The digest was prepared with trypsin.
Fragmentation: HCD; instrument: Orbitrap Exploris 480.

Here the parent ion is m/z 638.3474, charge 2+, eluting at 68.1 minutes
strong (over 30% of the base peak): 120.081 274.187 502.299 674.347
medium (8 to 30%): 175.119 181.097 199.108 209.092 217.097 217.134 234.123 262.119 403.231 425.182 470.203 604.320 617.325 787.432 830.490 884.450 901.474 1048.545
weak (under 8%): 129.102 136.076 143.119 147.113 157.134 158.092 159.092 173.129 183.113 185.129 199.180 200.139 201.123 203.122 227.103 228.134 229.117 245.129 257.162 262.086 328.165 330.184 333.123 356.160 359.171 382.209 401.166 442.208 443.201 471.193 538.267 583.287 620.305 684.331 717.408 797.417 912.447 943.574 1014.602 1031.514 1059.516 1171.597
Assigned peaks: 175.119 -> y1 +R, 604.320 -> y5, 717.408 -> y6 +L, 830.490 -> y7 +L, 943.574 -> y8 +I, 1014.602 -> y9 +A, 262.086 -> b3 +GGM[Oxidation], 333.123 -> b4 +A, 158.092 -> y1-NH3, 382.209 -> b5-CH4SO, 120.081 -> F immonium
Candidate: GGM[Oxidation]AILLPFANR, 0.50; GGM[Oxidation]AILIPFANR, 0.50